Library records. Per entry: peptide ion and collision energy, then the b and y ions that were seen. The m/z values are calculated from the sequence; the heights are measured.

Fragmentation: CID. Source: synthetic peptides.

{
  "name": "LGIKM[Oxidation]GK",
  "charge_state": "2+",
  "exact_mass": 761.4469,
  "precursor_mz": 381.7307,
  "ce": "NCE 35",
  "ms2": [[147.113,50,"y1"],[171.113,140,"b2"],[204.134,40,"y2"],[240.136,10,"y4^2+"],[284.197,40,"b3"],[296.678,340,"y5^2+"],[325.189,999,"y6^2+"],[351.170,180,"y3"],[412.292,20,"b4"],[479.265,390,"y4"],[559.327,30,"b5"],[592.349,230,"y5"],[616.349,70,"b6"],[649.370,380,"y6"]]
}

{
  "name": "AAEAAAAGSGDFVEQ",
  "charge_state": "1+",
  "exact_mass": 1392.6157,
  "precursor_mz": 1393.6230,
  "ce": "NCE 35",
  "ms2": [[485.235,30,"b6"],[522.256,20,"y4"],[556.273,70,"b7"],[613.294,40,"b8"],[694.304,30,"y6"],[700.326,90,"b9"],[757.348,30,"b10"],[781.336,80,"y7"],[838.358,430,"y8"],[872.374,180,"b11"],[909.395,340,"y9"],[980.432,240,"y10"],[1019.443,430,"b12"],[1051.469,100,"y11"],[1118.511,999,"b13"],[1122.506,90,"y12"],[1247.554,719,"b14"],[1251.549,70,"y13"],[1322.586,20,"y14"]]
}

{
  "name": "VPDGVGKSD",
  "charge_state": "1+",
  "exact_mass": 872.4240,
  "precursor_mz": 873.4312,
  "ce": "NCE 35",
  "ms2": [[312.155,10,"b3"],[349.172,30,"y3"],[369.177,140,"b4"],[406.193,110,"y4"],[468.245,250,"b5"],[505.262,40,"y5"],[525.267,150,"b6"],[562.283,699,"y6"],[653.362,999,"b7"],[677.310,300,"y7"],[740.394,220,"b8"],[774.363,260,"y8"]]
}

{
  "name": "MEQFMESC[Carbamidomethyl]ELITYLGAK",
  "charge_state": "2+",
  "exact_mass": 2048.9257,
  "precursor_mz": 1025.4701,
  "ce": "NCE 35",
  "ms2": [[388.255,140,"y4"],[389.149,140,"b3"],[536.217,130,"b4"],[551.319,250,"y5"],[652.366,929,"y6"],[667.258,160,"b5"],[692.345,20,"y12^2+"],[765.451,420,"y7"],[796.300,310,"b6"],[878.535,280,"y8"],[883.332,120,"b7"],[895.429,370,"y15^2+"],[959.950,30,"y16^2+"],[1007.577,460,"y9"],[1043.363,40,"b8"],[1167.608,440,"y10"],[1172.406,130,"b9"],[1254.640,999,"y11"],[1285.490,290,"b10"],[1383.682,729,"y12"],[1398.574,500,"b11"],[1499.621,200,"b12"],[1514.723,340,"y13"],[1661.791,230,"y14"],[1662.685,190,"b13"],[1775.769,170,"b14"],[1789.850,20,"y15"],[1832.790,30,"b15"],[1903.828,20,"b16"]]
}

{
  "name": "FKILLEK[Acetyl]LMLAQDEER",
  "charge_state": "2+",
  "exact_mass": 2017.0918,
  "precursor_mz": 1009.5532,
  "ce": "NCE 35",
  "ms2": [[304.162,50,"y2"],[389.255,60,"b3"],[433.204,120,"y3"],[496.229,30,"y8^2+"],[502.339,90,"b4"],[548.231,160,"y4"],[579.851,20,"b9^2+"],[615.423,110,"b5"],[676.290,370,"y5"],[744.465,110,"b6"],[747.327,999,"y6"],[860.411,669,"y7"],[871.971,40,"y14^2+"],[914.571,270,"b7"],[922.497,10,"b15^2+"],[936.019,30,"y15^2+"],[991.451,729,"y8"],[1027.655,330,"b8"],[1104.535,410,"y9"],[1158.696,440,"b9"],[1271.780,649,"b10"],[1274.641,330,"y10"],[1342.817,350,"b11"],[1403.683,380,"y11"],[1470.875,110,"b12"],[1516.768,190,"y12"],[1585.902,80,"b13"],[1629.852,130,"y13"],[1714.945,40,"b14"],[1742.936,70,"y14"],[1843.987,40,"b15"]]
}

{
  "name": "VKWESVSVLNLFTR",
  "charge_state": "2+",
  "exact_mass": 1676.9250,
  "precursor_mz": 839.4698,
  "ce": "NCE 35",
  "ms2": [[276.167,30,"y2"],[414.250,80,"b3"],[423.235,110,"y3"],[536.319,90,"y4"],[543.293,60,"b4"],[630.325,70,"b5"],[650.362,320,"y5"],[701.890,30,"b12^2+"],[725.888,70,"y12^2+"],[729.393,280,"b6"],[752.414,20,"b13^2+"],[763.446,539,"y6"],[789.936,230,"y13^2+"],[816.425,120,"b7"],[862.515,270,"y7"],[915.493,190,"b8"],[949.547,999,"y8"],[1028.578,170,"b9"],[1048.615,270,"y9"],[1135.647,529,"y10"],[1142.620,50,"b10"],[1255.704,90,"b11"],[1264.690,320,"y11"],[1402.773,50,"b12"],[1450.769,599,"y12"],[1503.821,30,"b13"]]
}

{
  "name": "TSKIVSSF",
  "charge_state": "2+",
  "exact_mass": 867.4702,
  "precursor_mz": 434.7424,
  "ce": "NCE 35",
  "ms2": [[166.086,500,"y1"],[189.087,136,"b2"],[253.118,227,"y2"],[317.182,45,"b3"],[340.150,590,"y3"],[340.703,91,"y6^2+"],[352.203,91,"b7^2+"],[529.334,999,"b5"],[552.303,91,"y5"],[616.366,227,"b6"],[680.398,409,"y6"],[703.398,454,"b7"]]
}

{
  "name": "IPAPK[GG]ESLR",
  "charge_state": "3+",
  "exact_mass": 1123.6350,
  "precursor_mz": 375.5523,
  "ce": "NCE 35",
  "ms2": [[175.119,50,"y1"],[211.144,40,"b2"],[282.181,40,"b3"],[288.203,20,"y2"],[311.190,120,"b5^2+"],[419.227,10,"b7^2+"],[422.238,130,"y6^2+"],[457.756,200,"y7^2+"],[504.278,90,"y4"],[506.283,999,"y8^2+"]]
}

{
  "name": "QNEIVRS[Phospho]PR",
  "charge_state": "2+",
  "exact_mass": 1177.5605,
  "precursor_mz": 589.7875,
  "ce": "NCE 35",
  "ms2": [[175.119,80,"y1"],[243.109,20,"b2"],[272.172,400,"y2"],[370.706,10,"b6^2+"],[372.151,20,"b3"],[404.215,999,"y6^2+"],[439.170,30,"y3"],[454.205,30,"b7^2+"],[468.737,100,"y7^2+"],[485.235,30,"b4"],[502.732,50,"b8^2+"],[525.758,350,"y8^2+"],[694.340,50,"y5"],[740.405,20,"b6"],[807.424,20,"y6"],[907.403,20,"b7"],[936.466,20,"y7"],[1004.456,60,"b8"]]
}

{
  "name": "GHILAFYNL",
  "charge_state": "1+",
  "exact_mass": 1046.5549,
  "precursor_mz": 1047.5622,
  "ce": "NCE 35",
  "ms2": [[308.172,30,"b3"],[409.208,10,"y3"],[421.256,40,"b4"],[492.293,220,"b5"],[556.277,10,"y4"],[627.314,50,"y5"],[639.361,639,"b6"],[740.398,90,"y6"],[802.425,999,"b7"],[853.482,100,"y7"],[916.468,719,"b8"]]
}

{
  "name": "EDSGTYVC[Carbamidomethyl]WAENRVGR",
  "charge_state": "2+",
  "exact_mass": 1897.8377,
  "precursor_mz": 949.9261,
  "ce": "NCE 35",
  "ms2": [[601.353,50,"y5"],[705.341,20,"y11^2+"],[784.825,40,"b13^2+"],[801.433,10,"y7"],[827.891,999,"y14^2+"],[885.405,120,"y15^2+"],[987.512,10,"y8"],[1147.542,10,"y9"]]
}

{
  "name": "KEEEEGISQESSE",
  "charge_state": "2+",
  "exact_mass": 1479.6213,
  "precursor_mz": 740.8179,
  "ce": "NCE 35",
  "ms2": [[235.092,40,"y2"],[258.145,30,"b2"],[322.124,50,"y3"],[387.187,50,"b3"],[408.193,10,"b7^2+"],[451.167,80,"y4"],[451.709,20,"b8^2+"],[515.738,30,"b9^2+"],[516.230,90,"b4"],[579.226,100,"y5"],[580.259,100,"b10^2+"],[623.775,60,"b11^2+"],[645.273,140,"b5"],[666.258,779,"y6"],[667.291,609,"b12^2+"],[702.294,50,"b6"],[779.342,40,"y7"],[815.378,999,"b7"],[836.363,150,"y8"],[902.410,190,"b8"],[965.406,110,"y9"],[1030.469,190,"b9"],[1094.448,70,"y10"],[1159.511,160,"b10"],[1223.491,30,"y11"],[1246.543,100,"b11"],[1333.575,100,"b12"]]
}

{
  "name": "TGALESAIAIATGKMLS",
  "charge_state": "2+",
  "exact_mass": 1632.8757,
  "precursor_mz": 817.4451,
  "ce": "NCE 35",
  "ms2": [[350.174,40,"y3"],[472.240,40,"b5"],[478.269,40,"y4"],[535.291,100,"y5"],[538.313,10,"y11^2+"],[559.272,10,"b6"],[630.309,60,"b7"],[636.339,140,"y6"],[642.862,430,"b14^2+"],[646.350,20,"y13^2+"],[702.892,30,"y14^2+"],[707.376,320,"y7"],[708.382,999,"b15^2+"],[738.411,20,"y15^2+"],[743.393,230,"b8"],[764.924,859,"b16^2+"],[766.921,50,"y16^2+"],[891.497,110,"y9"],[927.515,320,"b10"],[998.552,140,"b11"],[1004.581,70,"y10"],[1075.618,20,"y11"],[1099.599,80,"b12"],[1156.621,20,"b13"],[1162.650,60,"y12"],[1284.716,160,"b14"],[1291.693,10,"y13"],[1415.756,320,"b15"]]
}